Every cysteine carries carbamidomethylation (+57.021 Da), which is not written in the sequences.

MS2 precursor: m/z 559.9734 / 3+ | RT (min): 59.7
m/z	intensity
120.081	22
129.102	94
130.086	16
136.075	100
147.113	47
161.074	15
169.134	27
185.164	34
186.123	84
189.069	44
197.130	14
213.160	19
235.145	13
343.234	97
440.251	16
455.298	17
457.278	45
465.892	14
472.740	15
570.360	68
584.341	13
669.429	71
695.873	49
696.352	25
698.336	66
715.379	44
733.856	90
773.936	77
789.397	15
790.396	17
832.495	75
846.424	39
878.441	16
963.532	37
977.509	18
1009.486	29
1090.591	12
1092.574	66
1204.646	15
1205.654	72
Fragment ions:
129.10: y1-H2O
130.09: y1-NH3
136.08: Imm-Y
147.11: y1
161.07: a2
169.13: int PV-CO
185.16: int VL-CO
186.12: int GK
189.07: b2
197.13: int PV
213.16: int VL
343.23: y3
440.25: y4-NH3
457.28: y4
570.36: y5
669.43: y6
715.38: b7
773.94: y14^2
832.50: y7
846.42: b8
963.53: y8
1009.49: b9
1092.57: y9
1205.65: y10
Peptide: MGVGKLEMYVLNPVK
P(correct): 99%
Close rivals: nothing close
Modified residues: none
Chemical formula: C76H128N18O20S2
Monoisotopic mass: 1676.8994 Da
Share of listed intensity explained: 75%

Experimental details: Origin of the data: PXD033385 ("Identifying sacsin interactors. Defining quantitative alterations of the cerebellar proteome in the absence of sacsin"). Species listed for the study: Homo sapiens and Mus musculus. Experimental condition: strain: C57BL/6; material: cerebellum; genotype: Sacs knockout; extract: whole tissue lysate (8 M urea); method: Orbitrap Exploris 480. Peptides were generated by digestion with trypsin. These are HCD spectra.